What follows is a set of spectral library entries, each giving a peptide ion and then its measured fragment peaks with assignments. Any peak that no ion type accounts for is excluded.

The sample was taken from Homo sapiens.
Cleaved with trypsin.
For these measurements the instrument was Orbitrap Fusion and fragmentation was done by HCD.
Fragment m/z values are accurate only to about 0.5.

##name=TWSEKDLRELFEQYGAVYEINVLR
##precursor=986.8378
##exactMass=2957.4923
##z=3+
#mz  Abundance  ion
136.1  291  imm Y
159.1  337  imm W
175.0  255  y1
260.1  587  a2
288.1  705  b2 or y2
503.5  313  y8²⁺
609.5  180  b14³⁺
614.4  262  y5
743.5  249  y6
747.3  264  b6
832.0  501  b13²⁺
906.5  999  y7
942.1  406  b15²⁺
1005.7  546  y8
1006.6  375  y8 iso1
1027.4  355  b17²⁺
1076.7  386  y9
1133.6  814  y10
1164.3  386  y19²⁺
1296.7  285  y11
1297.8  233  y11 iso1
1336.5  894  y22²⁺ or b22²⁺
Assignment confidence: 0.98

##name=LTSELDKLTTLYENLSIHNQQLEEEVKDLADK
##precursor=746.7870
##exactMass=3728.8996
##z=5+
#mz  Abundance  ion
129.2  357  y1-H2O
136.1  732  imm Y
147.2  236  y1
187.2  999  a2
215.3  646  b2
244.2  203  y2-H2O
262.2  201  y2
333.3  131  y3
431.3  96  b4
446.4  254  y4
561.4  224  y5
666.3  109  y17³⁺
672.4  101  y6-NH3
689.5  235  y6
690.5  114  y6 iso1
787.5  178  b7
788.5  278  y7
839.3  312  y21³⁺
898.7  624  y15²⁺
998.8  577  y17²⁺
1001.6  179  b9
1002.5  115  b9 iso1
1046.5  240  y9
1047.5  152  y9 iso1
1055.3  226  y18²⁺
1112.3  368  y19²⁺
1175.6  174  y10
1176.8  365  y20²⁺
1258.3  280  y21²⁺
1288.6  106  y11
Assignment confidence: 0.99

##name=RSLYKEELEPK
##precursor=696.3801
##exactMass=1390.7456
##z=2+
#mz  Abundance  ion
129.1  134  a1 or y1-H2O
147.1  92  y1
226.1  124  b2-H2O or y2-H2O
244.1  999  y2 or b2
357.2  14  b3
597.3  145  y5-H2O
687.6  72  p-H2O²⁺
1148.5  865  y9
1149.5  695  y9 iso1
Assignment confidence: 0.98